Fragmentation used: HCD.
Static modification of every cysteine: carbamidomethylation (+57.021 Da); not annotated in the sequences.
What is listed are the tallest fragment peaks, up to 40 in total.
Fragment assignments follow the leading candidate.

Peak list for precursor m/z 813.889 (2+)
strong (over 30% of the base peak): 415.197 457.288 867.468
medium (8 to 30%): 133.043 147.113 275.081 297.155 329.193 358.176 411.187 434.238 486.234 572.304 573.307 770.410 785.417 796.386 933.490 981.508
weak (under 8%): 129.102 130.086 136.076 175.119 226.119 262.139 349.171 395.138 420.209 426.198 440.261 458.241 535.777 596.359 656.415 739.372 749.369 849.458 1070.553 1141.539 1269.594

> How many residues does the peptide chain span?
Its length is 15 residues.

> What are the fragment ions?
457.288 is y4, 415.197 is b4, 867.468 is y8, 486.234 is b5, 411.187 is int(PPTD), 434.238 is y8^2+, 358.176 is b3, 770.410 is y7, 147.113 is y1, 981.508 is y9, 275.081 is int(CN), 133.043 is imm. C(cam), 1141.539 is y10, 129.102 is y1-18, 749.369 is y14-18^2+, 458.241 is a5, 1269.594 is y12, 440.261 is y4-17, 130.086 is y1-17, 849.458 is y8-18

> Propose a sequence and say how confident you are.
(-17.03)-QFVGACNPPTDPGRK (99%)

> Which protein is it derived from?
Cytoplasmic dynein 1 heavy chain 1 (DYNC1H1, Q14204), residues 2707 to 2721.